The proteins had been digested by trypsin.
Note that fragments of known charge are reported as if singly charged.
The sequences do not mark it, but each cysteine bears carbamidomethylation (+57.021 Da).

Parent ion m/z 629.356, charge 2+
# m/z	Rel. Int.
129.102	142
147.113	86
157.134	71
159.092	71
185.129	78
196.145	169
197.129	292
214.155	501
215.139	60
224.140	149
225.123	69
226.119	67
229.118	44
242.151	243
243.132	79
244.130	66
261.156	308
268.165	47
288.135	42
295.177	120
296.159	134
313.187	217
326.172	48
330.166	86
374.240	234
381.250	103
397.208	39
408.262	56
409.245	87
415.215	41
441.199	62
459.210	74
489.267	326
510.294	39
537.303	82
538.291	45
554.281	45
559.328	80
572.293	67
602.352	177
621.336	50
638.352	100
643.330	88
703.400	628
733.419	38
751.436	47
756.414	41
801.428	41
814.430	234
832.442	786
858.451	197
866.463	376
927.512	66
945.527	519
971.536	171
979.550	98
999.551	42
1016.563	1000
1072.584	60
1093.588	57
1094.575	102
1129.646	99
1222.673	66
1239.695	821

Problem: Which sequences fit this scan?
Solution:
1) QLALETIDLNK (prob. 99%)

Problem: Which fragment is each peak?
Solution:
y9 1016.563
y7 832.442
y6 703.400
y8 945.527
a2 214.155
b8-H2O 866.463
y4 489.267
y2 261.156
internal TI-H2O 197.129
b2 242.151
y7-H2O 814.430
y3 374.240
b3 313.187
y5 602.352
b2-H2O 224.140
y1-H2O 129.102
b3-NH3 296.159
b3-H2O 295.177
b10-NH3 1094.575
b6-H2O 638.352
y10 1129.646
b9-H2O 979.550
b4-NH3 409.245
y1 147.113
internal TID 330.166
b5-H2O 537.303
internal LE 243.132
internal LA 185.129
internal ETID 459.210
internal LA-CO 157.134
b2-NH3 225.123
y2-NH3 244.130
y8-H2O 927.512
internal TI 215.139
b10-H2O 1093.588
b4-H2O 408.262
b7-H2O 751.436
b5-NH3 538.291
internal ID 229.118

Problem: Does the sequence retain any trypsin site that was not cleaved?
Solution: The peptide contains none.

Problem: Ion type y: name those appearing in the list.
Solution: y1, y2, y3, y4, y5, y6, y7, y8, y9 and y10.